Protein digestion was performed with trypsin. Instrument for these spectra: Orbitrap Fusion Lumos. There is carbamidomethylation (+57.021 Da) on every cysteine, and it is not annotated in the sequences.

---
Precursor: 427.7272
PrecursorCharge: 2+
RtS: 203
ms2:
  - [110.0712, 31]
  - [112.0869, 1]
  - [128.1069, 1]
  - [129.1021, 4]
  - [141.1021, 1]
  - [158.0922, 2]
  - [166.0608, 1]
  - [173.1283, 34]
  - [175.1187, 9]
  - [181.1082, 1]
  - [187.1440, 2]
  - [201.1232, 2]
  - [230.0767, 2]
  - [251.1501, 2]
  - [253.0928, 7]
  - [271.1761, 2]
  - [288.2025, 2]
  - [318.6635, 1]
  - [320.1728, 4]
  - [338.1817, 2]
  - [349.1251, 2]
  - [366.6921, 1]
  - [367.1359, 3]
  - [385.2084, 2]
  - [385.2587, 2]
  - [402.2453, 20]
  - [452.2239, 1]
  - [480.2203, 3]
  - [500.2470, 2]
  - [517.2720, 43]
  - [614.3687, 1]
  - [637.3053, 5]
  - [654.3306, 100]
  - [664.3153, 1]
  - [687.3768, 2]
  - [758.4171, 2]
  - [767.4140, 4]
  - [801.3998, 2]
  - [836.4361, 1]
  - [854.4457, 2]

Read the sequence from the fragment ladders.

The precursor ion at m/z 427.7272 carries charge 2+, so its neutral mass is 853.440 Da.

The y series is read from the C-terminus and starts from water plus a proton (19.018):
y1 175.1187: +156.1009 = R
y2 288.2025: +113.0838 = L/I
y3 402.2453: +114.0428 = N
y4 517.2720: +115.0267 = D
y5 654.3306: +137.0586 = H
y6 767.4140: +113.0834 = L/I
Taking the last y ion from MH+ leaves 87.03 = S

b series, N-terminal residue first, counted from a proton (1.007):
b2 201.1232: +200.1159 = possibly L/I + S, or T + V
b3 338.1817: +137.0585 = H

The matching peptide is SLHDNLR; 853.441 Da is its calculated mass. Caveat: nothing in these steps tells L from I.

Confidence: 0.99
Fragment ions:
- H immonium, 110.07
- R-NH3 immonium, 112.09
- y1-NH3, 158.09
- a2, 173.13
- y1, 175.12
- b2, 201.12
- int. DN, 230.08
- int. LH, 251.15
- int. HD, 253.09
- y2-NH3, 271.18
- y2, 288.20
- y5-H2O 2+, 318.66
- b3-H2O, 320.17
- b3, 338.18
- int. HDN, 367.14
- y3, 402.25
- int. LHDN, 480.22
- y4-NH3, 500.25
- y4, 517.27
- y5-NH3, 637.31
- y5, 654.33
- y6, 767.41
- precursor, 854.45